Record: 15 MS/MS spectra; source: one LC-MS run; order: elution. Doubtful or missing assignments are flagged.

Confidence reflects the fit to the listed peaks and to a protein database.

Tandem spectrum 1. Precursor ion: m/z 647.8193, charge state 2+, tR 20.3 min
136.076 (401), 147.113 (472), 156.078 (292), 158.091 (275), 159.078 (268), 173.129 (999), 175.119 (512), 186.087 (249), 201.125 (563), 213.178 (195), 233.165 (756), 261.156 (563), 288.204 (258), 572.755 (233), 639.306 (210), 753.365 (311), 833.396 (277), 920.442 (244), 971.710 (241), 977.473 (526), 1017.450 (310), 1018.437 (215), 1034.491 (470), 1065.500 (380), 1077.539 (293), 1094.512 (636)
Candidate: FLNSSQEDLNK - 90%
Elemental formula: C55H87N15O21
Intensity explained: 33%
Ions assigned:
a2+: 233.165
b2+: 261.156
y1+: 147.113
b9+: 1034.491
b9-NH3+: 1017.450
y7+: 833.396
y8+: 920.442
p-NH3++: 639.306

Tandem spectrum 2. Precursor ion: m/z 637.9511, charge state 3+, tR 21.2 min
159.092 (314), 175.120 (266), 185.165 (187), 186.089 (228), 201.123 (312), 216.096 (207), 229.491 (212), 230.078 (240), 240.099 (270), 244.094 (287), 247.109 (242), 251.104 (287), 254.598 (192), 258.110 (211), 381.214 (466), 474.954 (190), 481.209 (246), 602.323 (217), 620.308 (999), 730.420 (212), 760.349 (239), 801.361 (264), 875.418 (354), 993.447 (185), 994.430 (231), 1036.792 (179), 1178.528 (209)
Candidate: no reliable match

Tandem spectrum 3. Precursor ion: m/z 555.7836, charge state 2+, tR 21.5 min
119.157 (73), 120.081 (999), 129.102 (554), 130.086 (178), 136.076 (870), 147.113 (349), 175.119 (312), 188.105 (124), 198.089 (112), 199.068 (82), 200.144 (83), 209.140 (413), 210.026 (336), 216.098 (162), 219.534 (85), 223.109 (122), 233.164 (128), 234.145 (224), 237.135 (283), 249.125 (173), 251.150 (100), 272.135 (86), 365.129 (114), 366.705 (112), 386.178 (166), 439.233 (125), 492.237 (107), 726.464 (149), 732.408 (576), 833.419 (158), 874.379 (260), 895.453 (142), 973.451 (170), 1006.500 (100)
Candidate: no reliable match

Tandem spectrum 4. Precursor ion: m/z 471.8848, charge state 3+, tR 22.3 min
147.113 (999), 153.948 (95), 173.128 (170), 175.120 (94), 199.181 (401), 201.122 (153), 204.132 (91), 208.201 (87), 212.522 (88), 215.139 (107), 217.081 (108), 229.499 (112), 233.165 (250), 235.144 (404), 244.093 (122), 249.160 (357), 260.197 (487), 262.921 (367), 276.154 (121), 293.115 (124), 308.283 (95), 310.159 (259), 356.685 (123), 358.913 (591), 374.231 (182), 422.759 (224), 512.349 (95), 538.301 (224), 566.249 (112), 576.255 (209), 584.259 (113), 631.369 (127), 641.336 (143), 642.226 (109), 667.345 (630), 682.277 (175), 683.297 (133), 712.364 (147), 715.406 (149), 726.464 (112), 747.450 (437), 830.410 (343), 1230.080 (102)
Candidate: unassigned

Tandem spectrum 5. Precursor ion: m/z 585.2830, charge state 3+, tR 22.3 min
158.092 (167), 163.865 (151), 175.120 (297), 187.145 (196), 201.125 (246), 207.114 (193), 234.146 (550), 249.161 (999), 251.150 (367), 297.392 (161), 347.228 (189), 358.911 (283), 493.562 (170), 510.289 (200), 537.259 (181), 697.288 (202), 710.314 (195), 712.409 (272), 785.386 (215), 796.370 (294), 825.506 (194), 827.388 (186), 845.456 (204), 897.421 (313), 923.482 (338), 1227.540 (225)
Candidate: YILHEEENDTYISK - 90%
Elemental formula: C78H116N18O28
Intensity explained: 34%
Ions assigned:
a2+: 249.161
y2+: 234.146
y10+: 1227.540
b6+: 785.386
y4+: 510.289
y3+: 347.228

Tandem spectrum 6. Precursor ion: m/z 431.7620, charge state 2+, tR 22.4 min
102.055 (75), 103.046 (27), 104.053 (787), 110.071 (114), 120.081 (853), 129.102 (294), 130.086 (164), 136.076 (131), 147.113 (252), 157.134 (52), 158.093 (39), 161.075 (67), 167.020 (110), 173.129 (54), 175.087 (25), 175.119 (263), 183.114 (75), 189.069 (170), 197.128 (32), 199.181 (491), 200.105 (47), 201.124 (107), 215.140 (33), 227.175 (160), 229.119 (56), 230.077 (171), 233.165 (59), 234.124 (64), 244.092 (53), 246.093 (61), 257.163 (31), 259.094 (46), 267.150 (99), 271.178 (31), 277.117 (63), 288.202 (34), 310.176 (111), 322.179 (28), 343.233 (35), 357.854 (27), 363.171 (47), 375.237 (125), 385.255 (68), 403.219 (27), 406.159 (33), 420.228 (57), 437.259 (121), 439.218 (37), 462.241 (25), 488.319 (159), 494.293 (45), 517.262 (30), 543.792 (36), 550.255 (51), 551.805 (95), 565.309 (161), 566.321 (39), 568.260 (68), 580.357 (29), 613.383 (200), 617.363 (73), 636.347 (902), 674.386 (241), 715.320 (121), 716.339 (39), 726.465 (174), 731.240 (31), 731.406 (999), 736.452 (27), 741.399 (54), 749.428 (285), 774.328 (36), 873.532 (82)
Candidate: ILAQYVR - 90%
Elemental formula: C40H67N11O10
Intensity explained: 25%
Ions assigned:
y5+: 636.347
a2+: 199.181
y6+: 749.428
y1+: 175.119
y4+: 565.309
b2+: 227.175
Imm-Y: 136.076
y3-NH3+: 420.228
y1-NH3+: 158.093
y2-NH3+: 257.163

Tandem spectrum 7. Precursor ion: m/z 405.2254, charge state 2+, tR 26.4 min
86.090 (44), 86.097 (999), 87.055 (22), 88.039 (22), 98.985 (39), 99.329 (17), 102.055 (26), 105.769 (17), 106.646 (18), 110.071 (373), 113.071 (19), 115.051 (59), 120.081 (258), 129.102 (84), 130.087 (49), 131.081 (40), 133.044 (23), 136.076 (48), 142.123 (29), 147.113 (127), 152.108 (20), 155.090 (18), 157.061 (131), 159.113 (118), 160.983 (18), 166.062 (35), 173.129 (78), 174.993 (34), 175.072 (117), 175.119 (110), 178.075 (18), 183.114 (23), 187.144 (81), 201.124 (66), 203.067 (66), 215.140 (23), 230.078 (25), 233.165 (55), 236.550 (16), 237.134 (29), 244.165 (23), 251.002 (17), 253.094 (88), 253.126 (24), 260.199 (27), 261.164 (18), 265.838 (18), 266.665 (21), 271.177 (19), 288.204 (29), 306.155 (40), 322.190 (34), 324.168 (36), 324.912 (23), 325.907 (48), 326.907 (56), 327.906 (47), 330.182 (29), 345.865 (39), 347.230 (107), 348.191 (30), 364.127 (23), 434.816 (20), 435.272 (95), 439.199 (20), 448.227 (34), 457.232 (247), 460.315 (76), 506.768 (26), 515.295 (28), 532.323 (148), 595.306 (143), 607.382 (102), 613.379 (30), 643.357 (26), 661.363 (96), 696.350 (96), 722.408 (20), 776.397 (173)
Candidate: SDFISIK - 90%
Elemental formula: C37H60N8O12
Intensity explained: 38%
Ions assigned:
Imm-L/I: 86.097
Imm-F: 120.081
y1+: 147.113
a2+: 175.072
y3+: 347.230
y5+: 607.382
y1-H2O+: 129.102
y4+: 460.315
b2+: 203.067
y1-NH3+: 130.087
FIS internal: 348.191
FIS-H2O internal: 330.182
y2+: 260.199
Imm-D: 88.039
y6+: 722.408

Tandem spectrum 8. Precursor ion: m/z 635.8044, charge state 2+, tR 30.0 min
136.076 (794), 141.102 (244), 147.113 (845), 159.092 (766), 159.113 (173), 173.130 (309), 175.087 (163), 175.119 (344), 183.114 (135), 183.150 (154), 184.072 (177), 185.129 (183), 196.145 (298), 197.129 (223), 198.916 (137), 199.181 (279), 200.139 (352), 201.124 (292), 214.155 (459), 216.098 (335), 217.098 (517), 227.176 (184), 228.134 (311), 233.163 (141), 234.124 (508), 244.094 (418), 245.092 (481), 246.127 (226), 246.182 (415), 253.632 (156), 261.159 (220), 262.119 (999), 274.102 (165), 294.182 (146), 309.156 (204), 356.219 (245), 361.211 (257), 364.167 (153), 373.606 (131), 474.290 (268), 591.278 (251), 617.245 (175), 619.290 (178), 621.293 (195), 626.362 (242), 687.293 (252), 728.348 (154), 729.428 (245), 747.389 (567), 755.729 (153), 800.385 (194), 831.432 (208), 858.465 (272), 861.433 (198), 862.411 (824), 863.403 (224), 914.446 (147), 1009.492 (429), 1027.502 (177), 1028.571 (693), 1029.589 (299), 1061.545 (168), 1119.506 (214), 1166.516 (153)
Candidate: NEINLYDDFK - 80%; or other - 20%
Ions assigned:
y1+: 147.113
Imm-Y: 136.076
y8-H2O+: 1009.492
b2+: 244.094
a2+: 216.098
y5+: 687.293
y6+: 800.385
y8+: 1027.502
y2+: 294.182

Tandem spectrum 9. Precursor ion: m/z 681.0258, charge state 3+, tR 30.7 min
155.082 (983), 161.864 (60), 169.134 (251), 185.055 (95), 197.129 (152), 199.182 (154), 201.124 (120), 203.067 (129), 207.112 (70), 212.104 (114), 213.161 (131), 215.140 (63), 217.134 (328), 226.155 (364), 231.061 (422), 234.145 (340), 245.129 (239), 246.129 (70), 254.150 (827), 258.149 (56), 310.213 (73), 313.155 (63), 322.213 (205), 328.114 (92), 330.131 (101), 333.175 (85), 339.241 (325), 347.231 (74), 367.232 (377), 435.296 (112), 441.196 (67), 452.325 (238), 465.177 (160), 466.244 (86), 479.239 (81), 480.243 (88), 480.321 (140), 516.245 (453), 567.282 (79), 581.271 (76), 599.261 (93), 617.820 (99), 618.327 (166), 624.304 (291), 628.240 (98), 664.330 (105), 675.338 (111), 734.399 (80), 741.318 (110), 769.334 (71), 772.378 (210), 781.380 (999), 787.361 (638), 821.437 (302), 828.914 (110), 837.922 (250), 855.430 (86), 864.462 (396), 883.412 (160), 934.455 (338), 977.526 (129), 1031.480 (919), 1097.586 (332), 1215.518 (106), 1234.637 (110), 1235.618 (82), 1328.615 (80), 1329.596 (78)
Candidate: no confident match

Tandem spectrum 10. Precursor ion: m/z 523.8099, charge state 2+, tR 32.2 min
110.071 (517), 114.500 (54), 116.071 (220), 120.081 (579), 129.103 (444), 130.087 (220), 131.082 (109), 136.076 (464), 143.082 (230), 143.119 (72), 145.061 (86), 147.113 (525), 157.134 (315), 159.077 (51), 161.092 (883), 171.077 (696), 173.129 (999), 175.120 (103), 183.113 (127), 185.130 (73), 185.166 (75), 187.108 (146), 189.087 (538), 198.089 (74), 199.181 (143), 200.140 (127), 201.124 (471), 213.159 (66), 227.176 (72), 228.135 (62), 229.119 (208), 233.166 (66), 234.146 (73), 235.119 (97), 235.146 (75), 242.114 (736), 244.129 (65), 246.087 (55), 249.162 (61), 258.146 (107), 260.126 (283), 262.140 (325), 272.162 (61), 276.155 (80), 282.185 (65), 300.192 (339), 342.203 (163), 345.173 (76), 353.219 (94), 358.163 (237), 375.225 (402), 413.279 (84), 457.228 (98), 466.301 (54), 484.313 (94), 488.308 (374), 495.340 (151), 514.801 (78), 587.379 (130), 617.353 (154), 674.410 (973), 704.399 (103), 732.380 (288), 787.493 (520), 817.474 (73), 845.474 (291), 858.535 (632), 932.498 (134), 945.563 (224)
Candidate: STEIKLLDK - 80%; or other - 20%
Ions assigned:
a2+: 161.092
b2-H2O+: 171.077
y7+: 858.535
b2+: 189.087
y1+: 147.113
y1-H2O+: 129.103
y3+: 375.225
y4+: 488.308
y5-NH3++: 300.192
y2+: 262.140
y1-NH3+: 130.087
LLD internal: 342.203
EIKL internal: 484.313
p-H2O++: 514.801
y2-H2O+: 244.129

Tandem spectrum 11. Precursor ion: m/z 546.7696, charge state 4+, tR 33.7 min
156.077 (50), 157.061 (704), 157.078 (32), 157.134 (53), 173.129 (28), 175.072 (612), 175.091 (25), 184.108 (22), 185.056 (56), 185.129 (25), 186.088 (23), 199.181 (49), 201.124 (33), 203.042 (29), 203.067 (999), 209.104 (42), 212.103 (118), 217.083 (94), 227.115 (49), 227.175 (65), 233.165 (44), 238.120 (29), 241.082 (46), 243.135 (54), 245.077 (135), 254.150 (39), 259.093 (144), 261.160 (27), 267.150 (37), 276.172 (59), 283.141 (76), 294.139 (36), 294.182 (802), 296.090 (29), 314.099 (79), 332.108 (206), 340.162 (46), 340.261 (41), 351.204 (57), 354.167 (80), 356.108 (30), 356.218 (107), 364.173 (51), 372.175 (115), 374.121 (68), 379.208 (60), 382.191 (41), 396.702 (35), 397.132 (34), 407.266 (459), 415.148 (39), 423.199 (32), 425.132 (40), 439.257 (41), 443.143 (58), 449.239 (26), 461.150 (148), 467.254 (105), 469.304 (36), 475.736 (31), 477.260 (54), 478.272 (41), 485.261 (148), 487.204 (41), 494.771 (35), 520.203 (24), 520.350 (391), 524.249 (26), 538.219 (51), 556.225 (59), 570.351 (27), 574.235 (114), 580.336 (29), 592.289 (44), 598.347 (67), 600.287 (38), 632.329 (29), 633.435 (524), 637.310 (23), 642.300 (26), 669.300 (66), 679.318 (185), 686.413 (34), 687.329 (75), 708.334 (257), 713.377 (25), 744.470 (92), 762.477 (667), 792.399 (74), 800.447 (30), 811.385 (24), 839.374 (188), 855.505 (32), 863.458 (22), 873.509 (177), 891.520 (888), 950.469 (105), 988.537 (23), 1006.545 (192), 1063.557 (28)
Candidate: no reliable match
A peptide near this m/z would explain some peaks: SDEELLIFK (2+), giving b2+ 203.067, y2+ 294.182, b3+ 332.108, y3+ 407.266, b4+ 461.150, y4+ 520.350, b5+ 574.235, y5+ 633.435, y6+ 762.477, y7+ 891.520, y8+ 1006.545

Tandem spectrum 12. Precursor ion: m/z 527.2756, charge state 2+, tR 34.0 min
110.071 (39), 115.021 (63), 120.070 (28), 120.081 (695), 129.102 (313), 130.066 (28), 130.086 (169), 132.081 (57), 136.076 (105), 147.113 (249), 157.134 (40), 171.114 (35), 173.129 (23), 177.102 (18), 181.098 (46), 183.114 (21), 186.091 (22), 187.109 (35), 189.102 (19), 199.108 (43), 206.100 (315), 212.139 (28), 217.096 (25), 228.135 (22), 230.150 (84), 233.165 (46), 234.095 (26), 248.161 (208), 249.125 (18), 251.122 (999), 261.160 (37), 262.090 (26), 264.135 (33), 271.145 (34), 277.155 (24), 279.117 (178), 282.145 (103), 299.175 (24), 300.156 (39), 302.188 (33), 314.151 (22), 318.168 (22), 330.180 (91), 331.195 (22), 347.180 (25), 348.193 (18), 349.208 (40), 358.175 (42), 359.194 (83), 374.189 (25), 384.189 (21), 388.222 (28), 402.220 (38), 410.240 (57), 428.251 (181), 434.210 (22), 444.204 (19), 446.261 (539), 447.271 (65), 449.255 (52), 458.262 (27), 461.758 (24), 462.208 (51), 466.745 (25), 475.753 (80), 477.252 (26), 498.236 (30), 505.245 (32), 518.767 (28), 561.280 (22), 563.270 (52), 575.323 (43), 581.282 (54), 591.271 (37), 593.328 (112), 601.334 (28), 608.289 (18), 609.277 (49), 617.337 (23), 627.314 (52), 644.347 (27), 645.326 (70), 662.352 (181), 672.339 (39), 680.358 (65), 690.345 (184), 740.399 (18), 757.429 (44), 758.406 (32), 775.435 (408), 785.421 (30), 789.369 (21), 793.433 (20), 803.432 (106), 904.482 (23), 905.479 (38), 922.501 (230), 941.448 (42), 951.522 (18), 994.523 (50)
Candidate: no peptide assigned

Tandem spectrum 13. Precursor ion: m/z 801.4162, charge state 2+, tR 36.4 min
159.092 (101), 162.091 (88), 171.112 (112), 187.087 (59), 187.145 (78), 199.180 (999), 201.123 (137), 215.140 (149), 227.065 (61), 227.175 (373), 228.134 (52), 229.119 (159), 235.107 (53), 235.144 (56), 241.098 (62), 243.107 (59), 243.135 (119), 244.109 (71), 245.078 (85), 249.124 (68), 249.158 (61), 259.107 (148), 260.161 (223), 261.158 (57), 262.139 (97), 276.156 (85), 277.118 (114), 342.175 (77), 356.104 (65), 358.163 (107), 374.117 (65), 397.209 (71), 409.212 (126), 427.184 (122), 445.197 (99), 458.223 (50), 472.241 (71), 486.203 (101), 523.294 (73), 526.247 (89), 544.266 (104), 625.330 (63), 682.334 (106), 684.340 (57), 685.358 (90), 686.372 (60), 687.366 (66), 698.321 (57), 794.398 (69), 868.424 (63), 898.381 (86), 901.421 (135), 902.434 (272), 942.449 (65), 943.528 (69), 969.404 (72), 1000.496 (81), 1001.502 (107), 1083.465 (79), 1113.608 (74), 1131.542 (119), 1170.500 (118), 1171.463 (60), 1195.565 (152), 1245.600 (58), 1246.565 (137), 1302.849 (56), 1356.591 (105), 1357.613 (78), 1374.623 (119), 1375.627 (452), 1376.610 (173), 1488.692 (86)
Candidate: unknown

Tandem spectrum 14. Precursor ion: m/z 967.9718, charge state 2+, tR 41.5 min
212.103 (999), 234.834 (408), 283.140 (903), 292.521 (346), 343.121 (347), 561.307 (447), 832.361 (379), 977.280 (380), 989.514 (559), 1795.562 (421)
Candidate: NPKDWWQQHGPDIWK - 45%; or other - 55%
Ions assigned:
b2+: 212.103
y4+: 561.307

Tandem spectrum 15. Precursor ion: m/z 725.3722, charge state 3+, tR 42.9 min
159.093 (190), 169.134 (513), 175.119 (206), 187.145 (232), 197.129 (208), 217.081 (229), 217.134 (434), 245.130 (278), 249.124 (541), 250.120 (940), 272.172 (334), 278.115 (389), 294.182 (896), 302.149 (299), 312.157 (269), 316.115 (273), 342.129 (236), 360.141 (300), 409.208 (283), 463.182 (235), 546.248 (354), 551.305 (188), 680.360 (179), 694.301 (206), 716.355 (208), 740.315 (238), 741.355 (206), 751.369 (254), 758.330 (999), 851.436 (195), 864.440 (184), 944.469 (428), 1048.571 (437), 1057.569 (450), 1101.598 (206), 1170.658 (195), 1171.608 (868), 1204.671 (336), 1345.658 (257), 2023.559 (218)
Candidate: not identified

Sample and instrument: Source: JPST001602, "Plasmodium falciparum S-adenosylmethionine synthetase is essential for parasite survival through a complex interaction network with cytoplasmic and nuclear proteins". Sample details: organism: Plasmodium falciparum; strain: NF54; extract: streptavidin pull-down of biotinylated proteins; method: nanoLC-MS/MS Orbitrap Exploris 480 DDA positive mode. Proteins were digested with trypsin. Acquired with HCD fragmentation.